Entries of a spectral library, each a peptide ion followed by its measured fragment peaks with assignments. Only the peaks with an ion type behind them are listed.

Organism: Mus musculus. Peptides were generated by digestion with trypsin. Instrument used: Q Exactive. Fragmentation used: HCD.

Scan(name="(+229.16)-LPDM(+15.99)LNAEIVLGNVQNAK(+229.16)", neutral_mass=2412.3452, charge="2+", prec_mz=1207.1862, MZ=[230.171,315.260,343.255,376.276,447.314,555.335,561.357,638.371,672.388,689.415,902.522,959.550,1065.574,1072.629,1178.666], int=[1000,194,279,209,117,209,54,23,27,54,21,98,62,50,23], ion=["cleaved tag","a1","b1","y1","y2","b3","y3","b4-CH4SO","y4-NH3","y4","y6","y7","b8-CH4SO","y8","b9-CH4SO"])
ID confidence: 99%

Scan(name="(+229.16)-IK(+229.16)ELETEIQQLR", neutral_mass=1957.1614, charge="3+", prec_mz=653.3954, MZ=[101.071,158.092,175.119,230.170,315.260,343.255,415.281,471.824,536.344,586.868,600.393,642.387,642.885,651.390,657.403,707.930,771.961,772.462,786.447,808.463,808.966,887.494,1016.535], int=[107,179,565,1000,167,249,418,212,302,95,91,90,103,610,146,189,104,128,101,93,105,170,103], ion=["Q immonium","y1-NH3","y1","cleaved tag","a1","b1","b3 2+","b4 2+","b5 2+","b6 2+","int(K(+229.16)EL)","b7-H2O 2+","b7-H2O 2+ isotope","b7 2+","y5","b8 2+","b9 2+","b9 2+ isotope","y6","y11 2+","y11 2+ isotope","y7","y8"])
ID confidence: 99%

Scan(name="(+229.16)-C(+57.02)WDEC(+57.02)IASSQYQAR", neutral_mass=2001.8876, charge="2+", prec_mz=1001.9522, MZ=[101.071,112.087,136.076,158.093,175.119,230.170,246.156,292.129,362.206,374.215,390.201,537.281,548.285,576.280,691.307,752.369,820.351,839.403,910.439,952.390,980.383,1093.466,1164.497,1183.556,1312.592,1313.598,1613.705], int=[62,62,182,132,307,1000,81,94,509,68,590,92,117,116,719,64,177,138,189,102,227,95,94,94,194,202,65], ion=["Q immonium","R-NH3 immonium","Y immonium","y1-NH3","y1","cleaved tag","y2","int(QY)","a1","y3","b1","y4","a2","b2","b3","y6","b4","y7","y8","a5","b5","b6","b7","y10","y11","y11 isotope","y13"])
ID confidence: 99%